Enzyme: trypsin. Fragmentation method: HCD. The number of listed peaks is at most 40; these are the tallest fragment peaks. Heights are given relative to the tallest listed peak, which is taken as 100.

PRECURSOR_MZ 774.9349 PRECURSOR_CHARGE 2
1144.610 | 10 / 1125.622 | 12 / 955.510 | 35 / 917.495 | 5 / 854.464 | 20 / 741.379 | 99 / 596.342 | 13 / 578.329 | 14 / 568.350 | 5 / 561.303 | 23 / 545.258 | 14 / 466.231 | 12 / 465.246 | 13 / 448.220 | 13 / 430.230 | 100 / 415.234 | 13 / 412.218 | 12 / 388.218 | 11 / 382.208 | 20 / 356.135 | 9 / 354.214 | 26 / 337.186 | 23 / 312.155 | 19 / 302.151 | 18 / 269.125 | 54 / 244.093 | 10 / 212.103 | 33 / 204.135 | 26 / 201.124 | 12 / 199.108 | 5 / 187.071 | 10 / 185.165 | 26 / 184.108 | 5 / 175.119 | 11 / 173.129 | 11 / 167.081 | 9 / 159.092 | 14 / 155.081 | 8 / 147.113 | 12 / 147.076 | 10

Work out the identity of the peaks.
ion	m/z
y1+	147.113
internal PN-CO	184.108
a2+	185.165
internal EG	187.071
y2+	204.135
internal PN	212.103
internal PNG	269.125
internal PVD	312.155
internal PNGI	382.208
y4-H2O+	412.218
y4+	430.230
y5+	545.258
internal PNGITL	596.342
y7+	741.379
y8+	854.464
y9+	955.510
y11+	1125.622

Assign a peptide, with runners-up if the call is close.
IVPNGITLPVDPEGK
ID confidence: almost certain
Other possibilities: none close